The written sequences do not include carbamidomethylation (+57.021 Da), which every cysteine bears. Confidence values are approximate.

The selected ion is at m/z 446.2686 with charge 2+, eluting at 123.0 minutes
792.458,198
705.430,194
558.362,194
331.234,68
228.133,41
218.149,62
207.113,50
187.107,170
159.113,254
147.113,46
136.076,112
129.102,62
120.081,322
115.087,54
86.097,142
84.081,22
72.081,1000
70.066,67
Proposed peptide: VSFGAVLAK, 99%
Calculated monoisotopic mass: 890.5226 Da
Error: +0.1 ppm
Intensity explained: 91%
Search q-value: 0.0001
Protein: Uncharacterized protein (PP_1246, Q88NG3)
Residues: 580-588
Species: Pseudomonas putida
Observed mass: 890.523 Da
Order not shown by the fragments: G4-V6
Peak labels:
imm(V): 72.081
imm(K-NH3): 84.081
imm(L/I): 86.097
imm(F): 120.081
y1-H2O: 129.102
y1: 147.113
a2: 159.113
b2: 187.107
y2: 218.149
int GAV: 228.133
y3: 331.234
y6: 558.362
y7: 705.430
y8: 792.458

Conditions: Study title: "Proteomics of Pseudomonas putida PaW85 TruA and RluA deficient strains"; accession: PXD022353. Species: Pseudomonas putida KT2440. The sample: strain: PaW85 (KT2440 isogenic); material: whole cells; genotype: truA deletion; medium: M9 glucose + casamino acids; time: mid-log phase. Proteins were cut into peptides with trypsin. Data acquired on LTQ Orbitrap XL.